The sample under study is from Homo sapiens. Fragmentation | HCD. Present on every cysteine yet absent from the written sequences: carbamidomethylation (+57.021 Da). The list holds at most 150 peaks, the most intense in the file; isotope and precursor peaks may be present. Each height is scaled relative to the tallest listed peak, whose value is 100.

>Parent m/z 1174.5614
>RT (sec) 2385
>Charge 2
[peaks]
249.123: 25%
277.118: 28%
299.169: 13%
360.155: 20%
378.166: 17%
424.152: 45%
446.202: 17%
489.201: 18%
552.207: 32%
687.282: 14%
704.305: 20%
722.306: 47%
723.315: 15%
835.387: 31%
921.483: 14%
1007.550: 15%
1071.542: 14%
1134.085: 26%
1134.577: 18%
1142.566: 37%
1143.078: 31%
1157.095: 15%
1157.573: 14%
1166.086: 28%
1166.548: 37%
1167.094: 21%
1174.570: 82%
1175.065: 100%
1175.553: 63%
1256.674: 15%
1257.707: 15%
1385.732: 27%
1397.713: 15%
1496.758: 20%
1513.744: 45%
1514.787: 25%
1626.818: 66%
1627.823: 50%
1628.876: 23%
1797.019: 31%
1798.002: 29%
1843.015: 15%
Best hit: EFTESQLQEGKHVIGLQM(ox)GSN
Confidence: fairly high
Other contenders: -
Mods: oxidation on M18; Chemical formula: C99H158N28O36S; Calculated monoisotopic mass: 2347.1114 Da; Error: -1.4 ppm; Bonds covered: 10 of 20; Protein match: Transgelin (TAGLN, Q01995); Organism: Homo sapiens; Neutral mass: 2347.108 Da; Stretches of unproven order: E1-F2, S5-Q6, Q8-K11, H12-V13, G15-L16, M18-N21
Identified fragments: 249.123 a2+, 277.118 b2+, 360.155 b3-H2O+, 378.166 b3+, 424.152 y4+, 489.201 b4-H2O+, 552.207 y5+, 704.305 y7-H2O+, 722.306 b6+, 723.315 b6+ isotope, 835.387 b7+, 921.483 y17++, 1071.542 y10+, 1142.566 precursor-CH4SO++, 1174.570 precursor++, 1175.065 precursor++ isotope, 1513.744 b13+, 1626.818 b14+, 1627.823 b14+ isotope